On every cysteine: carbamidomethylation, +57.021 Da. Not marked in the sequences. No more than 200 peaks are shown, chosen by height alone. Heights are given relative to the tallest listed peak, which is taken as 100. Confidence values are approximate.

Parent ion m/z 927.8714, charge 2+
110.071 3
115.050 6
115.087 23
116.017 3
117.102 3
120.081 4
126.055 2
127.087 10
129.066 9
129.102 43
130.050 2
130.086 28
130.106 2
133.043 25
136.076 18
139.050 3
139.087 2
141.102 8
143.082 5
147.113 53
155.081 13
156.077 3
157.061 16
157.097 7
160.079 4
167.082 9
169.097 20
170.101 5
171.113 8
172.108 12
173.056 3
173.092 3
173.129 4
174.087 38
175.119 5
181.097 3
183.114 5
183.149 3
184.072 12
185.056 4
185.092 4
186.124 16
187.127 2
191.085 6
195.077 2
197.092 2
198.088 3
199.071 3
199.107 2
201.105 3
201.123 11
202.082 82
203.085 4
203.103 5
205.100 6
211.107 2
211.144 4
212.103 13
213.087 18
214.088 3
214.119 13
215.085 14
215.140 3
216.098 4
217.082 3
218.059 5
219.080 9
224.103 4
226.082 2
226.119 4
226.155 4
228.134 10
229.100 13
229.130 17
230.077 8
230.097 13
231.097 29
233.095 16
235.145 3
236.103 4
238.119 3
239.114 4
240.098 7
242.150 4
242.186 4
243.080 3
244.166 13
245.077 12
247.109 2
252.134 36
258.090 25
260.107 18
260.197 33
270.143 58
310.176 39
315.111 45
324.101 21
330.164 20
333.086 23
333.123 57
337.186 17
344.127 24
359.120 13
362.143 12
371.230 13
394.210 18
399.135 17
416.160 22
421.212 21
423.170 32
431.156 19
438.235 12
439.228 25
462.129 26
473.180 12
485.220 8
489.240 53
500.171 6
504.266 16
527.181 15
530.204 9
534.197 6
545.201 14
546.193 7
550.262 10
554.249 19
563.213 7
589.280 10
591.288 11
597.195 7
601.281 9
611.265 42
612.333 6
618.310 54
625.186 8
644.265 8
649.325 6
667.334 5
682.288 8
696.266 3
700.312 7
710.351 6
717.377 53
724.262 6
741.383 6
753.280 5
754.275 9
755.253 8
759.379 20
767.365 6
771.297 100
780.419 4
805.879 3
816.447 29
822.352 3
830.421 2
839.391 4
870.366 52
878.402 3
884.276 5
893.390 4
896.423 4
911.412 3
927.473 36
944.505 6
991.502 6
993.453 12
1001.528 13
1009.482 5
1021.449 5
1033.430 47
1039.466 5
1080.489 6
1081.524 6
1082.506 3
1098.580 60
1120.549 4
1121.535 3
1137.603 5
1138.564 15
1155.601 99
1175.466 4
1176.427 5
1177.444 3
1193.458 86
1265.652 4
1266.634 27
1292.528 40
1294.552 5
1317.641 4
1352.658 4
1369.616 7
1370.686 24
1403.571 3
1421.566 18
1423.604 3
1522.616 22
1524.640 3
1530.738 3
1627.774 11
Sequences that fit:
  NSMTEVCYVCGDEYK (prob. 0.99)
Mods: only the fixed ones | Molecular formula: C76H115N19O29S3 | Share of listed intensity explained: 38% | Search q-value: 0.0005 | Residues whose order the peaks leave open: N1-S2, D12-E13
Fragment matches:
| m/z | ion |
|---|---|
| 129.102 | y(1)-H2O+ |
| 130.086 | y(1)-NH3+ |
| 130.106 | y(1)-H2O+ 13C |
| 133.043 | imm C(cam) |
| 136.076 | imm Y |
| 147.113 | y(1)+ |
| 174.087 | a(2)+ |
| 184.072 | b(2)-H2O+ |
| 185.056 | b(2)-NH3+ |
| 202.082 | b(2)+ |
| 203.085 | b(2)+ 13C |
| 310.176 | y(2)+ |
| 315.111 | b(3)-H2O+ |
| 330.164 | internal TEV |
| 333.086 | internal CGD |
| 333.123 | b(3)+ |
| 416.160 | b(4)-H2O+ |
| 421.212 | y(3)-H2O+ |
| 423.170 | internal VCY |
| 462.129 | internal CGDE |
| 545.201 | b(5)-H2O+ |
| 554.249 | y(4)+ |
| 563.213 | b(5)+ |
| 611.265 | y(5)+ |
| 644.265 | b(6)-H2O+ |
| 753.280 | y(6)-H2O+ |
| 754.275 | y(6)-NH3+ |
| 771.297 | y(6)+ |
| 870.366 | y(7)+ |
| 1033.430 | y(8)+ |
| 1176.427 | y(9)-NH3+ |
| 1193.458 | y(9)+ |
| 1292.528 | y(10)+ |
| 1403.571 | y(11)-H2O+ |
| 1421.566 | y(11)+ |
| 1522.616 | y(12)+ |

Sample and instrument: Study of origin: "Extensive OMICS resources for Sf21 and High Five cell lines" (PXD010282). The study's record names Spodoptera frugiperda and Trichoplusia ni. The sample: strain: Sf21; material: cells; extract: tryptic peptides, high pH reversed-phase prefractionated; method: MaxQuant Andromeda peak list, HCD FTMS. Protease used: trypsin. These are deconvoluted peaks, so an ion of higher charge, the precursor included, can appear at its 1+ m/z.